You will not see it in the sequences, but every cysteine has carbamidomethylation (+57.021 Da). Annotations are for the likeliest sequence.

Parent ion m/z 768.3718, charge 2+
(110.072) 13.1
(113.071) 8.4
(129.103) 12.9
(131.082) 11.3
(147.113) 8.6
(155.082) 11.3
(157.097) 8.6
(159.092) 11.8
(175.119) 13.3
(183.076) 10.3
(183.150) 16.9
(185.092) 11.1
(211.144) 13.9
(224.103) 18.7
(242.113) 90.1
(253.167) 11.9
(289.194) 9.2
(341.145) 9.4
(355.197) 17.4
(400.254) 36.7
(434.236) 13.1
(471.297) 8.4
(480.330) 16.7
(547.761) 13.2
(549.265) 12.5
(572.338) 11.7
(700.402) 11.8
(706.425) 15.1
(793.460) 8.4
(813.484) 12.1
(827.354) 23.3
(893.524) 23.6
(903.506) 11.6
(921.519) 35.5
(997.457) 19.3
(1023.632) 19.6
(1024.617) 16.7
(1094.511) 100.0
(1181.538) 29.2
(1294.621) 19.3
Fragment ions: 155.082 [int(PG)], 157.097 [int(SP-CO)], 175.119 [y1], 185.092 [int(SP)], 224.103 [b2-H2O], 242.113 [b2], 355.197 [b3], 434.236 [y4], 547.761 [y10++], 549.265 [y5], 827.354 [y7], 997.457 [y9], 1094.511 [y10], 1181.538 [y11], 1294.621 [y12]
ID: (ac)-AQLSPGIYDDTSAR
Probability: 0.85
Competing matches: none found
Mods: acetylation on the N-terminus
Molecular formula: C65H102N18O25
Calculated monoisotopic mass: 1534.7264 Da
Error: +1.8 ppm
Backbone bonds with an ion: 8 of 13
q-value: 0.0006
Precursor neutral mass: 1534.729 Da
Residues the ladder does not order: A1-Q2, G6-I7, Y8-D9, T11-A13

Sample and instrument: Proteins were cut into peptides with trypsin. Spectra were acquired by HCD fragmentation.